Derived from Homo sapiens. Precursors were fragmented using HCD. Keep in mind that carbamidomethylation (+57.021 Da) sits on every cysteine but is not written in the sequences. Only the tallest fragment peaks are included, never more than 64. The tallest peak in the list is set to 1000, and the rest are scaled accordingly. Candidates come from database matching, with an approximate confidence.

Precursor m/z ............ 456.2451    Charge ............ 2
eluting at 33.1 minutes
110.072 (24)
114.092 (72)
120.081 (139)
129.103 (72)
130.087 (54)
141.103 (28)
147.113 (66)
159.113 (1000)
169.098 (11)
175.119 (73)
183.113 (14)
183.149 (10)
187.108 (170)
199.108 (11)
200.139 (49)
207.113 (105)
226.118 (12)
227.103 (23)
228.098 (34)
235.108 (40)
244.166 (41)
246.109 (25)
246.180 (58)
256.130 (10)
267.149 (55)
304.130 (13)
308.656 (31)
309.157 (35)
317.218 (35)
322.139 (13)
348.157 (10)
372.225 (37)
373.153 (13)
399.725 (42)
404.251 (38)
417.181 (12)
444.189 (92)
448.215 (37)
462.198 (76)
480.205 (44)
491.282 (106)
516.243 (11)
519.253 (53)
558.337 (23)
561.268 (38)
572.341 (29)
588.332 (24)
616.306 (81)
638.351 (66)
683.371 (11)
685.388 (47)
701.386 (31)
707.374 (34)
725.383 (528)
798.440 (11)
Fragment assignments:
147.113: y_1 +K
246.180: y_2 +V
317.218: y_3 +A
404.251: y_4 +S
491.282: y_5 +S
638.351: y_6 +F
725.383: y_7 +S
187.108: b_2 +SV
129.103: y_1-H2O
130.087: y_1-NH3
707.374: y_7-H2O
169.098: b_2-H2O
256.130: b_3-H2O
159.113: a_2
207.113: internal SF-CO
228.098: internal SSA-H2O
235.108: internal SF
246.109: internal SSA
304.130: internal SFS-H2O
322.139: internal SFS
120.081: imm. F
Candidate: SVSFSSAVK (confidence 99%)
Modified residues: none
Precursor error: -0.4 ppm
Bonds covered: 7 of 8
Residues the ladder does not order: S1-V2